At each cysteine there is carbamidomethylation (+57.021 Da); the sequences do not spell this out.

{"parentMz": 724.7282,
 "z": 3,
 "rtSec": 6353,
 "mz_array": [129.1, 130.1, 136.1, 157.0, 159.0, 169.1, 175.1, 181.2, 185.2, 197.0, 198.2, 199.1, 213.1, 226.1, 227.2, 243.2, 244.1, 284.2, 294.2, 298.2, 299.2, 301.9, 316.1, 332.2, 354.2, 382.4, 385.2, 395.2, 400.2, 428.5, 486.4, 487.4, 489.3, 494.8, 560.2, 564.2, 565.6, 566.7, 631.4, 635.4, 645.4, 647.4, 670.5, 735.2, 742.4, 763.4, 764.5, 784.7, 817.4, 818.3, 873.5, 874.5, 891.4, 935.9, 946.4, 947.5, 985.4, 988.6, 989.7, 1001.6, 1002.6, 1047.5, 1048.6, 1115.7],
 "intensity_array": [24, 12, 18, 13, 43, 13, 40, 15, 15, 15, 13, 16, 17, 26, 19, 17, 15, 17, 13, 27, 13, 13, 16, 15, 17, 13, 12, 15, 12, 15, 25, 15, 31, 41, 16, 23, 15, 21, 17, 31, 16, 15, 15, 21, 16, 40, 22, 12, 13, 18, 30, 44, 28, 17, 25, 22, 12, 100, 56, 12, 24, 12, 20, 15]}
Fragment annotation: y1 +R at 175.1, y3++ +LY at 226.1, y5 +AL at 635.4, y6 +Q at 763.4, y6++ at 382.4, y7 +Q at 891.4, y8 +P at 988.6, y8++ at 494.8, y17++ at 1002.6, b2 +AP at 169.1, b3 +D at 284.2, b5 +FE at 560.2, b8 +ISL at 873.5, y7-NH3 at 874.5, a6 at 645.4, immonium Y at 136.1, y6 iso1 at 764.5, y8 iso1 at 989.7
Proposed peptide: APDFEISLPTLPQQALLYR [0.99]
Modified residues: none | Matched intensity: 42% | Organism: Mycolicibacterium smegmatis

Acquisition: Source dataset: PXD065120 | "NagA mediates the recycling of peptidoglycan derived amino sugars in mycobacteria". The material is from Mycolicibacterium smegmatis. Conditions of this sample: material: whole cells; medium: Middlebrook 7H9; time: mid-exponential phase (OD600 0.8); genotype: wild type. The enzyme used for digestion was trypsin. Instrument: Orbitrap Fusion. Fragment tolerance: 0.5 m/z.